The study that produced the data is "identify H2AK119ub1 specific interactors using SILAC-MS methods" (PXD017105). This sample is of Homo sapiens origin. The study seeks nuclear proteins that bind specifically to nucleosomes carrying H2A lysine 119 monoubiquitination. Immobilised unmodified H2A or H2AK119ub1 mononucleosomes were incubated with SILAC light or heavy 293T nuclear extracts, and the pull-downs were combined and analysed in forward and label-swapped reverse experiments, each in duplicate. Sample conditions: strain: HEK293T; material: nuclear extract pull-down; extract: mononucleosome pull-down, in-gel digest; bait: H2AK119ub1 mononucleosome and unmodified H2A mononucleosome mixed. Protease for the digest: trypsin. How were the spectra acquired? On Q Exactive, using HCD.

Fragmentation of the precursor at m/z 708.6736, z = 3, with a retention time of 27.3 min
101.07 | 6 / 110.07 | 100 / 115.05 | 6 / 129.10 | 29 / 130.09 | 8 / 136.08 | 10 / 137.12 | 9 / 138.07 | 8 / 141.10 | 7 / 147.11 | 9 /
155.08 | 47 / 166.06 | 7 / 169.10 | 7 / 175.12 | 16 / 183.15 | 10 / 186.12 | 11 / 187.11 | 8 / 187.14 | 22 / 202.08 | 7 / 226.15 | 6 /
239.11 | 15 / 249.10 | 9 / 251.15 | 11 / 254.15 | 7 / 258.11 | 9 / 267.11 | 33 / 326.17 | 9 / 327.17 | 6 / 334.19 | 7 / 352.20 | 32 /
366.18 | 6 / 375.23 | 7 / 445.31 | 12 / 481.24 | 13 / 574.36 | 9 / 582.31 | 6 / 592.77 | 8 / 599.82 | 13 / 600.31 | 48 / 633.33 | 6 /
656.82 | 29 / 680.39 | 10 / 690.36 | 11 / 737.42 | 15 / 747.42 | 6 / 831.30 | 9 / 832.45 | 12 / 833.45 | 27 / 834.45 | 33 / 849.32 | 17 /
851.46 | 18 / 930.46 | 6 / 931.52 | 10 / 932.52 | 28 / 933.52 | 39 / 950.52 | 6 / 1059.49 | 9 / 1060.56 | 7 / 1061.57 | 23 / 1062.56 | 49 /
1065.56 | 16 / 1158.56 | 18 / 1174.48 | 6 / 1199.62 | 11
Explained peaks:
* 147.11 = y1 +K
* 445.31 = y3 +K(cam)L
* 574.36 = y4 +E
* 737.42 = y5 +Y
* 851.46 = y6 +N
* 950.52 = y7 +V
* 1065.56 = y8 +D
* 115.05 = b2 +GG
* 202.08 = b3 +S
* 849.32 = b9
* 1174.48 = b12 +PID
* 129.10 = y1-H2O
* 130.09 = y1-NH3
* 833.45 = y6-H2O
* 932.52 = y7-H2O
* 831.30 = b9-H2O
* 326.17 = internal DPI
* 136.08 = immonium Y
Candidates, best first:
1) GGSDDSSKDPIDVNYEK(cam)LK - 70%
2) something else - 30%
Measured neutral mass: 2122.999 Da